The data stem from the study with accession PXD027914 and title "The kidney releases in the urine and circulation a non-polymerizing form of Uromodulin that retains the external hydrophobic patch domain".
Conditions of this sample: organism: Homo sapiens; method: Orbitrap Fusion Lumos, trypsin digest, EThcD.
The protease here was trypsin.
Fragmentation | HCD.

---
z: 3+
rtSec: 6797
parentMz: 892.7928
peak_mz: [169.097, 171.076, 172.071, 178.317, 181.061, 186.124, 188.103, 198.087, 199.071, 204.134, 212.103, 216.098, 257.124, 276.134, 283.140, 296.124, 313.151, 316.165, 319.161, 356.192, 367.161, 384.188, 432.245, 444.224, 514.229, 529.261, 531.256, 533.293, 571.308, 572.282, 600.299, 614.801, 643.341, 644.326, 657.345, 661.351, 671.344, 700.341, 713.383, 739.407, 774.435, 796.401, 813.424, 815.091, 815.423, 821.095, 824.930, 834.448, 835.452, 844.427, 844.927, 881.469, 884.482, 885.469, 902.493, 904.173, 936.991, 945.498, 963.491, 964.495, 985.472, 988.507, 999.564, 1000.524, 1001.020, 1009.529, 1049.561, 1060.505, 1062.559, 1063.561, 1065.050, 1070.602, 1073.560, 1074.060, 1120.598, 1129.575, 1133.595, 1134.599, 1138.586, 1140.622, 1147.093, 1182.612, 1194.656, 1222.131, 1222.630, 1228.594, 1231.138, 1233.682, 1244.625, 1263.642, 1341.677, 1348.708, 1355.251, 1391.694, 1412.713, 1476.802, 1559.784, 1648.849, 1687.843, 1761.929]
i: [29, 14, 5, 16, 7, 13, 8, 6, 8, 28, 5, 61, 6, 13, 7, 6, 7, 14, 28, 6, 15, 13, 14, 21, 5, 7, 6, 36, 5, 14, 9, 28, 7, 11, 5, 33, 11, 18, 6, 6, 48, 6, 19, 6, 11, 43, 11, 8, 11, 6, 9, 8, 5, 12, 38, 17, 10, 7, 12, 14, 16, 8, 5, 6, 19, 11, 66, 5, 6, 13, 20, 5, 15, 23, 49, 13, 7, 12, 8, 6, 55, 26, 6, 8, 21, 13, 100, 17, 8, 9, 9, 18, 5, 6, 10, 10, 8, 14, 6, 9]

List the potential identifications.
TNPAFQQQLGDKDLAFQLQTLDGK
P(correct): 0.99

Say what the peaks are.
- PA internal, 169.097
- y2-H2O, 186.124
- a2, 188.103
- b2-H2O, 198.087
- b2-NH3, 199.071
- y2, 204.134
- NP internal, 212.103
- b2, 216.098
- QQ internal, 257.124
- FQ internal, 276.134
- NPA internal, 283.140
- b3-NH3, 296.124
- b3, 313.151
- PAF internal, 316.165
- y3, 319.161
- a4, 356.192
- b4-NH3, 367.161
- b4, 384.188
- y4, 432.245
- PAFQ internal, 444.224
- b5-NH3, 514.229
- b5, 531.256
- y5, 533.293
- PAFQQ internal, 572.282
- y6-H2O, 643.341
- y6-NH3, 644.326
- y6, 661.351
- PAFQQQ internal, 700.341
- y7, 774.435
- y22^3+, 821.095
- y15^2+, 824.930
- y16^2+, 881.469
- y8-H2O, 884.482
- y8-NH3, 885.469
- y8, 902.493
- y17-NH3^2+, 936.991
- y17^2+, 945.498
- y18-H2O^2+, 1000.524
- y18-NH3^2+, 1001.020
- y18^2+, 1009.529
- y9, 1049.561
- y19-NH3^2+, 1065.050
- y19^2+, 1073.560
- y19^2+ isotope, 1074.060
- y10, 1120.598
- y20-NH3^2+, 1138.586
- y20^2+, 1147.093
- y21^2+, 1182.612
- y22-H2O^2+, 1222.131
- y22-NH3^2+, 1222.630
- y22^2+, 1231.138
- y11, 1233.682
- y12, 1348.708
- y13, 1476.802
- y15, 1648.849
- y16, 1761.929